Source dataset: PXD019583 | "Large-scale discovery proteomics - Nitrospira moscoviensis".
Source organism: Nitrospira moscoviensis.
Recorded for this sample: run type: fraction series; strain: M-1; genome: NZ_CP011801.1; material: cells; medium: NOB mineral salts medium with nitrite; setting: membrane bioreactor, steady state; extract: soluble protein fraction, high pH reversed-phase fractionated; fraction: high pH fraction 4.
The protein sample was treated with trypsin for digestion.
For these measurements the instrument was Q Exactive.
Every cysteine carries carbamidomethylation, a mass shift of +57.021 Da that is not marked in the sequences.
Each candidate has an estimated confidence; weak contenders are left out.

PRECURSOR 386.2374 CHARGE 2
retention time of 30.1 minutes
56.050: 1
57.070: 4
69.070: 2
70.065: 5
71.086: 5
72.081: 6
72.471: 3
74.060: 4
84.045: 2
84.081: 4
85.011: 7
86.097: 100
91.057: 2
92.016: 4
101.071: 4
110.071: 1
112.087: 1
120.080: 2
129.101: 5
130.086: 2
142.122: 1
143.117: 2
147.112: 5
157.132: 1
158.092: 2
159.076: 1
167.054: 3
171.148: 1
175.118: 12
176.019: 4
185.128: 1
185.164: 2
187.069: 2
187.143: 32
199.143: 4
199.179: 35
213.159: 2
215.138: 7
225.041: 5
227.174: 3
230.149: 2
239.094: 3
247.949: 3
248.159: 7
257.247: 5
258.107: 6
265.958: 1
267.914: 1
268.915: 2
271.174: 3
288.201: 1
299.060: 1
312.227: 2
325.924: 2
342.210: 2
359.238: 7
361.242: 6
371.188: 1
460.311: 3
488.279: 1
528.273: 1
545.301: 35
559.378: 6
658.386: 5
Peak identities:
| m/z | ion |
|---|---|
| 84.05 | Imm-E-H2O |
| 86.10 | Imm-L/I |
| 112.09 | Imm-R-NH3 |
| 157.13 | internal-AI-CO |
| 158.09 | y1-NH3 |
| 159.08 | internal-GE-CO |
| 175.12 | y1 |
| 185.13 | internal-AI |
| 187.07 | internal-GE |
| 199.18 | a2 |
| 227.17 | b2 |
| 258.11 | internal-GEA |
| 271.17 | y2-NH3 |
| 288.20 | y2 |
| 342.21 | y3-NH3 |
| 359.24 | y3 |
| 371.19 | internal-LGEA |
| 488.28 | y4 |
| 528.27 | y5-NH3 |
| 545.30 | y5 |
| 658.39 | y6 |
Candidate sequences:
#1 LLGEAIR: low, 60%
#2 LIGEALR: low, 40%
Leucine and isoleucine cannot be told apart here.
Measured neutral mass: 770.460 Da